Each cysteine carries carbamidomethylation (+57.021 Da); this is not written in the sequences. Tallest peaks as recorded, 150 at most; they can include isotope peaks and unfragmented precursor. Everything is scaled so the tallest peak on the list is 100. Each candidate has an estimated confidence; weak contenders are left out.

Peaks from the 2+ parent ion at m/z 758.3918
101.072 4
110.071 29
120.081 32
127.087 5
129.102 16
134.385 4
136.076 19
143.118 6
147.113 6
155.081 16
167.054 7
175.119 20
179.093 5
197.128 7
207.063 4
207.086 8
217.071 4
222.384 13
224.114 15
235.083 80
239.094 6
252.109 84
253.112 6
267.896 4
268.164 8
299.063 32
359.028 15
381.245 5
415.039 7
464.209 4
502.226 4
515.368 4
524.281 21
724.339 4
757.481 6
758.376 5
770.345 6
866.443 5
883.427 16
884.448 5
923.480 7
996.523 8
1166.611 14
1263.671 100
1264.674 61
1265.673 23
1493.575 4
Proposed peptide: NHPGLLLMDTTFR picked at isotope +1 (90%)
Modifications: none
Elemental formula: C67H107N19O19S
Monoisotopic mass: 1513.7711 Da
From protein: Pyruvate carboxylase, mitochondrial (PC, P11498)
Residues: 559-571
Neutral mass: 1514.769 Da (M+1 peak)
Order not fixed by the main ion series: N1-H2, G4-L5, M8-D9, T10-F12
Interpreted peaks: Imm-H at 110.071 | Imm-F at 120.081 | internal-PG-CO at 127.087 | internal-PG at 155.081 | y1 at 175.119 | a2 at 224.114 | b2-NH3 at 235.083 | b2 at 252.109 | b2 13C at 253.112 | internal-PGL at 268.164 | y4 at 524.281 | y6 at 770.345 | y7 at 883.427 | y8 at 996.523 | y10 at 1166.611 | y11 at 1263.671 | y11 13C at 1264.674 | y11 13C2 at 1265.673

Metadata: The sample was taken from Homo sapiens. Digestion of the proteins employed trypsin. Fragmented using HCD.